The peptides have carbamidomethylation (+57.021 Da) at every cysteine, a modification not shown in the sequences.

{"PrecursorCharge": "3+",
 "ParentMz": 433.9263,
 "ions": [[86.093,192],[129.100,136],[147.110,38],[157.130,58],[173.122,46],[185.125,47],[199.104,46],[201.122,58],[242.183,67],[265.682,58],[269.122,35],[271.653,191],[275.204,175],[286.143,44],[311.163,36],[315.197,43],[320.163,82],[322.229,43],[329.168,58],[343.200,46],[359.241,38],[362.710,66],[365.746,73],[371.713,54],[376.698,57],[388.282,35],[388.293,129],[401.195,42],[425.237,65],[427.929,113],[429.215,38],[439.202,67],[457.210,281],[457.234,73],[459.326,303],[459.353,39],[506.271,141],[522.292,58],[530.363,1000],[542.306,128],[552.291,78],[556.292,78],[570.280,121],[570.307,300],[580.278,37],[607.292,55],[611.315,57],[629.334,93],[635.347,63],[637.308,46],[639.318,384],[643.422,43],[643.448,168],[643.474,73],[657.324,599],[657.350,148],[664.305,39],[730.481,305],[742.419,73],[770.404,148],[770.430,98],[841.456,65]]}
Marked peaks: 86.093 imm(L/I), 129.100 y1-H2O, 147.110 y1, 201.122 internal LS, 242.183 internal LK, 265.682 y5^2, 269.122 b2-NH3, 275.204 y2, 320.163 b6-H2O^2, 322.229 y6^2, 329.168 b6^2, 365.746 y7^2, 376.698 b7-H2O^2, 388.293 y3, 427.929 precursor-H2O^3, 429.215 a4, 439.202 b4-H2O, 457.210 b4, 459.326 y4, 530.363 y5, 552.291 b5-H2O, 570.307 b5, 629.334 a6, 639.318 b6-H2O, 643.448 y6, 657.324 b6, 730.481 y7, 742.419 a7, 770.404 b7, 841.456 b8
Best match: ERNGLSLAALKK [99%]
Modifications: none | Chemical formula: C56H102N18O17 | Mass error: -7.7 ppm | Matched intensity: 71% | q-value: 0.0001 | Source protein: Histone H1.5 (H1-5, P16401) | Residues: 56-67 | Species: Homo sapiens | Precursor neutral mass: 1298.757 Da

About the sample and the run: The analysed material came from Homo sapiens. Tryptic digest of 4 µg cell lysate injected directly onto a 2 m, 100 µm i.d. monolithic silica C18 capillary column; 8 h gradient at 500 nL/min; TripleTOF 5600; triplicate measurements. Digestion enzyme: trypsin. The mass spectrometer used for acquisition was TripleTOF 5600.